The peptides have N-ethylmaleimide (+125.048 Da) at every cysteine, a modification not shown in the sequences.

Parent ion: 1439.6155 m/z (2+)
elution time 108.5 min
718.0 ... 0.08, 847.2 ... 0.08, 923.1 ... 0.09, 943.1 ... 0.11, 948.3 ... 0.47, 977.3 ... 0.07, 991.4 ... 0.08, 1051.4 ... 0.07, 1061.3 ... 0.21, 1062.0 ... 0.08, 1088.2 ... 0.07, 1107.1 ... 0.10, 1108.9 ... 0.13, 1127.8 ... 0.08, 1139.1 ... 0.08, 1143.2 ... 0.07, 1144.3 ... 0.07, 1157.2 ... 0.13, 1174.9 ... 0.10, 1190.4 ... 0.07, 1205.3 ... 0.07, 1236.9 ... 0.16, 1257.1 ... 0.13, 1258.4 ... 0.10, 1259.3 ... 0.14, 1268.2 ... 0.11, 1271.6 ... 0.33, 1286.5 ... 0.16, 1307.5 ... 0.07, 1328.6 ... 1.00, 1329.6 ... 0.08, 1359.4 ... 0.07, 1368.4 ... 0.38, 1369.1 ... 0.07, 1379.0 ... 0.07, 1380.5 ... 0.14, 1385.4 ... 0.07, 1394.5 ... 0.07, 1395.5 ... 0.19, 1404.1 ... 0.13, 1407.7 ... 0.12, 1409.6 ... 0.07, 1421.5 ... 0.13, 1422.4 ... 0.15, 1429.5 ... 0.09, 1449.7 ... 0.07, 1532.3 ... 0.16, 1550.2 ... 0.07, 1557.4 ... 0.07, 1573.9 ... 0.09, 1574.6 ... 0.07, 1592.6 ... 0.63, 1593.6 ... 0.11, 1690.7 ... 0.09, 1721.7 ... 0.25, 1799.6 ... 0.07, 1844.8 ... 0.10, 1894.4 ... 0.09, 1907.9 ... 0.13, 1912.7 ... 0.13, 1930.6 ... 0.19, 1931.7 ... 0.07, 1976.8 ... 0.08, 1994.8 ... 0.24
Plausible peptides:
1. YESEDMESWEYTGPLLTEEEDGIR (very high)
PTMs: none
Mass error: -0.4 ppm
Explained intensity: 58%
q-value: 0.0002
Neutral mass: 2877.216 Da
Residues whose order the peaks leave open: Y1-D5, M6-E7, P14-L15, E19-R24
Identified fragments: 718.0: y6; 847.2: y7; 948.3: y8; 1061.3: y9; 1271.6: y11; 1328.6: y12; 1429.5: y13; 1592.6: y14; 1721.7: y15; 1907.9: y16; 1994.8: y17; 1127.8: y19(2+); 1157.2: b9; 1286.5: b10; 1550.2: b12; 1930.6: b16; 1574.6: y14-18; 1976.8: y17-18; 1268.2: b10-18; 1532.3: b12-18; 1799.6: b15-18; 1912.7: b16-18; 1258.4: a10; 1421.5: a11; 1329.6: y12 iso1; 1593.6: y14 iso1; 1931.7: b16 iso1

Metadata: The proteins had been digested by trypsin. Fragmentation: CID; instrument: Orbitrap Fusion Lumos. Low-resolution MS/MS; allow 0.5 m/z on fragment masses.